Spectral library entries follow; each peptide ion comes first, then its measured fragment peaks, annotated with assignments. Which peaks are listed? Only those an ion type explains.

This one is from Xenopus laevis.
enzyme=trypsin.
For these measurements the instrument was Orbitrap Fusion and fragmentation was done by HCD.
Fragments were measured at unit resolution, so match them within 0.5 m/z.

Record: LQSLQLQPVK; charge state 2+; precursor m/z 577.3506
129.15:24.9 = y1-H2O
147.06:31.3 = y1
225.09:24.2 = b2-NH3
242.09:61.2 = b2
311.12:11.7 = b3-H2O
312.16:12.7 = b3-NH3
329.10:27.8 = b3
343.18:71.6 = y3
442.26:16.8 = b4
453.22:15.4 = y4-H2O
584.33:16.9 = y5
695.45:11.8 = y6-NH3
712.29:13.5 = y6
793.44:7.5 = b7-H2O
825.40:19.7 = y7
826.46:10.8 = y7 isotope
894.52:9.3 = y8-H2O
895.44:9.9 = y8-NH3
912.47:100.0 = y8
913.49:59.9 = y8 isotope
1023.62:11.2 = y9-NH3
1024.48:8.5 = y9-NH3 isotope
Chance of being right: 99%

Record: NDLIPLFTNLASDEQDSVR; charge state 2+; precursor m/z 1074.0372
202.07:5.0 = a2
230.07:30.0 = b2
315.16:12.2 = a3
325.02:6.4 = b3-H2O
343.09:100.0 = b3
361.14:9.4 = y3
456.24:9.4 = b4
733.42:8.2 = y6
846.59:18.5 = y15++
848.31:5.8 = y7
903.04:7.0 = y16++
935.39:16.6 = y8
936.46:9.8 = y8 isotope
1006.37:15.9 = y9
1007.45:10.3 = y9 isotope
1119.51:11.8 = y10
1120.57:5.4 = y10 isotope
1233.60:11.0 = y11
1234.61:5.8 = y11 isotope
1334.60:19.2 = y12
1335.64:11.1 = y12 isotope
1481.63:7.4 = y13
1691.72:41.6 = y15
1692.83:50.2 = y15 isotope
Chance of being right: 99%

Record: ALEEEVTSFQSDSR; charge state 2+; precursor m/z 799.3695
157.09:53.1 = a2 or y1-H2O
175.15:16.3 = y1
185.08:60.7 = b2
262.11:33.7 = y2
314.15:27.0 = b3
443.08:21.0 = b4
464.19:20.1 = y4
592.33:22.9 = y5
739.28:20.1 = y6
826.40:61.1 = y7
927.46:100.0 = y8
928.43:56.1 = y8 isotope
1026.40:52.7 = y9
1027.46:33.8 = y9 isotope
1155.43:39.1 = y10
1156.55:21.1 = y10 isotope
1284.50:24.7 = y11
1285.49:19.2 = y11 isotope
Chance of being right: 99%